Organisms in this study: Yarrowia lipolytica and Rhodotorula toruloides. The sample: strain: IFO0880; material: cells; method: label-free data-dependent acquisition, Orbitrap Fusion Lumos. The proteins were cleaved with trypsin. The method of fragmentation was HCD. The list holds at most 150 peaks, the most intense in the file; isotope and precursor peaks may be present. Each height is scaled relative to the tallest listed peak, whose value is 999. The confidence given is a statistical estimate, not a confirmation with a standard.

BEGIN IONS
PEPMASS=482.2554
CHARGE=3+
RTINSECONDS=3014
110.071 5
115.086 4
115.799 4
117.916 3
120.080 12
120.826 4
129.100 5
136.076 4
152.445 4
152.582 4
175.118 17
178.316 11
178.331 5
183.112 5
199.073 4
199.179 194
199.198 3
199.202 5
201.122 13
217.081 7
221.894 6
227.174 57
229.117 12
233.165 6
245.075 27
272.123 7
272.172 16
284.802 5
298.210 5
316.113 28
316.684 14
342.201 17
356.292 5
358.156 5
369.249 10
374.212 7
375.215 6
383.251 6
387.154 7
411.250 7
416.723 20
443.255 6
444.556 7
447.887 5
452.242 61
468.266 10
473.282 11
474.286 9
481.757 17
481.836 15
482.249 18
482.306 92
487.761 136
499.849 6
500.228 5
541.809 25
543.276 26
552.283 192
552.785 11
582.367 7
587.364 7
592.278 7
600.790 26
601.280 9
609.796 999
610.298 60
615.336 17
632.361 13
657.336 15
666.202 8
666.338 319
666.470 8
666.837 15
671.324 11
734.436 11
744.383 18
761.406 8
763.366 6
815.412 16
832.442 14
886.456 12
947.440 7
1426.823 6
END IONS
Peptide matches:
1) LLDEAAAEFGRPR - very strong
Mods: none
Formula: C63H101N19O20
Calculated mass: 1443.7470 Da
Error: -1.8 ppm
Share of listed intensity explained: 85%
Bond coverage: 10 of 12
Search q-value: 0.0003
Assignments: 120.080: F immonium | 175.118: y1 | 199.179: a2 | 201.122: internal LD-CO | 217.081: internal DE-CO | 227.174: b2 | 229.117: internal LD | 245.075: internal DE | 272.123: internal EAA | 272.172: y2 | 316.113: internal DEA | 316.684: y5++ | 342.201: b3 | 411.250: y3-NH3 | 416.723: y7++ | 452.242: y8++ | 468.266: y4-NH3 | 487.761: y9++ | 543.276: y10-H2O++ | 552.283: y10++ | 552.785: y10++ M+1 | 600.790: y11-H2O++ | 601.280: y11-NH3++ | 609.796: y11++ | 610.298: y11++ M+1 | 615.336: y5-NH3 | 632.361: y5 | 657.336: y12-H2O++ | 666.338: y12++ | 666.837: y12++ M+1 | 744.383: y6-NH3 | 761.406: y6 | 815.412: y7-NH3 | 832.442: y7 | 886.456: y8-NH3